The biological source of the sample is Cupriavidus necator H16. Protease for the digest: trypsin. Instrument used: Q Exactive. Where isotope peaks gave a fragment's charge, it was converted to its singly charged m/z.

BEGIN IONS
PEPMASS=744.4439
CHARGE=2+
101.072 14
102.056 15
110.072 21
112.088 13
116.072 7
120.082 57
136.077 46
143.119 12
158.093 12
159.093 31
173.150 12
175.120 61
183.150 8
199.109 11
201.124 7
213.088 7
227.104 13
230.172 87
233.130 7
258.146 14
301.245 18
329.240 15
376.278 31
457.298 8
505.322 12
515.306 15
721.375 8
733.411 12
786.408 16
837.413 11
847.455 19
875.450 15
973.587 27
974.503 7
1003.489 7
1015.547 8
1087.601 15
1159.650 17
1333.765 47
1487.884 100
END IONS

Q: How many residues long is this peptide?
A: 11 residues long.

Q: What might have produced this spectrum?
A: (+229.16)-VADSWSVLILR
Est. probability: 0.99
Other possibilities: none

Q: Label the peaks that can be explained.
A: Imm-R-NH3 = 112.088, y1-NH3 = 158.093, Imm-W = 159.093, y1 = 175.120, tag ion = 230.172, a1 = 301.245, b1 = 329.240, b3 = 515.306, a6 = 847.455, b6 = 875.450, y8 = 973.587, b8 = 1087.601, y10 = 1159.650, precursor = 1487.884